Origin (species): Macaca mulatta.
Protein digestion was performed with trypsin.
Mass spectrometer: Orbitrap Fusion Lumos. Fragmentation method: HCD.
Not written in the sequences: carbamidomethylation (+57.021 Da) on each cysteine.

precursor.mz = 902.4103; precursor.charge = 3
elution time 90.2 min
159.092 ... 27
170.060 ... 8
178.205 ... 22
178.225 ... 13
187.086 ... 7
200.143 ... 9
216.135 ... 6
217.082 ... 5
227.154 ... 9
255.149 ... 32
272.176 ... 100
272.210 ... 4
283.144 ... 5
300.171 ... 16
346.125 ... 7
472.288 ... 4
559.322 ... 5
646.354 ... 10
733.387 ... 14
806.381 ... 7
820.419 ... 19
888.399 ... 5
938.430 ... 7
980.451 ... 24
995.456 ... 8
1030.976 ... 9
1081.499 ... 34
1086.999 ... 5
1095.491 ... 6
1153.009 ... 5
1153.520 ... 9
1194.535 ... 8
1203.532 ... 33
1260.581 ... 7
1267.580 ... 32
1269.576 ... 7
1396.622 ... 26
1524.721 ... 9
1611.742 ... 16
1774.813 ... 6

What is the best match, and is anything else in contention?
WITDEANTYSKEWTCSSSSSLPR
Probability correct: 0.99

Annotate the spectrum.
imm(W) = 159.092, int. SK = 216.135, int. TD = 217.082, y2-NH3 = 255.149, y2 = 272.176, b2 = 300.171, int. TDE = 346.125, y4 = 472.288, y5 = 559.322, y6 = 646.354, y7 = 733.387, y14²⁺ = 806.381, y8 = 820.419, y16²⁺ = 938.430, y9 = 980.451, y17²⁺ = 995.456, y18²⁺ = 1030.976, y10 = 1081.499, y19²⁺ = 1095.491, y20²⁺ = 1153.009, y20²⁺ isotope = 1153.520, y21-H2O²⁺ = 1194.535, y21²⁺ = 1203.532, y11 = 1267.580, y12 = 1396.622, y13 = 1524.721, y14 = 1611.742, y15 = 1774.813

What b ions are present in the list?
b2.

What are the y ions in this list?
y2, y4, y5, y6, y7, y8, y9, y10, y11, y12, y13, y14, y15, y16, y17, y18, y19, y20 and y21.